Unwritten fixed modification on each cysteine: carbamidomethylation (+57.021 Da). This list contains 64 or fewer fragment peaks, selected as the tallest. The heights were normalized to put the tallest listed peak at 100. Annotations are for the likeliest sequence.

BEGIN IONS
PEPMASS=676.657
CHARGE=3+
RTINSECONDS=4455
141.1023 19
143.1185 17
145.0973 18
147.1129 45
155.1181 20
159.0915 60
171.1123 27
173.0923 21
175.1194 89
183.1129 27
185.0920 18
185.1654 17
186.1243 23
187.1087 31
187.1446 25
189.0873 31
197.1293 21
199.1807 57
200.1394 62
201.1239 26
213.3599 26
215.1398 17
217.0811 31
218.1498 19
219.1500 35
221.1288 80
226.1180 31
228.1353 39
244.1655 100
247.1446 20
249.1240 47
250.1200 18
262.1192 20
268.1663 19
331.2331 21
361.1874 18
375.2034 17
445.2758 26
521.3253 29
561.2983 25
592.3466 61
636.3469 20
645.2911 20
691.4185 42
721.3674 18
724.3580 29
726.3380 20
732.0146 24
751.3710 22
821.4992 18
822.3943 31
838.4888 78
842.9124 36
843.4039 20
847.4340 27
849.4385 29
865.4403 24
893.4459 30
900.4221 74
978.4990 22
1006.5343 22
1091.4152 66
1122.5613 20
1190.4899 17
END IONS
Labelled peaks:
mz,ion
147.1129,y1
189.0873,a2
200.1394,y2-H2O
201.1239,y2-NH3
217.0811,b2
218.1498,y2
331.2331,y3
361.1874,internal VFN
375.2034,internal FNL
445.2758,y4
592.3466,y5
645.2911,b6
691.4185,y6
838.4888,y7
1091.4152,b10
1190.4899,b11
Proposed peptide: DTDKANTDDDVFVFNLAK
Confidence: almost certain
Calculated mass: 2026.9484 Da; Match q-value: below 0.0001; Protein match: Uncharacterized protein (DPMN_119745, A0A9D4JPN1); Residues: 358-375; Measured neutral mass: 2026.949 Da; Residues whose order the peaks leave open: D1-T2, D3-N6, T7-D10

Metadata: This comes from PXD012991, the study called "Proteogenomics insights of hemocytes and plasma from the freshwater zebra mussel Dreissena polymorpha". The sample was taken from Dreissena polymorpha. Proteins run briefly into SDS-PAGE, excised as a single band, trypsin digested; peptides analysed by LC-MS/MS on a Q Exactive HF. enzyme=trypsin.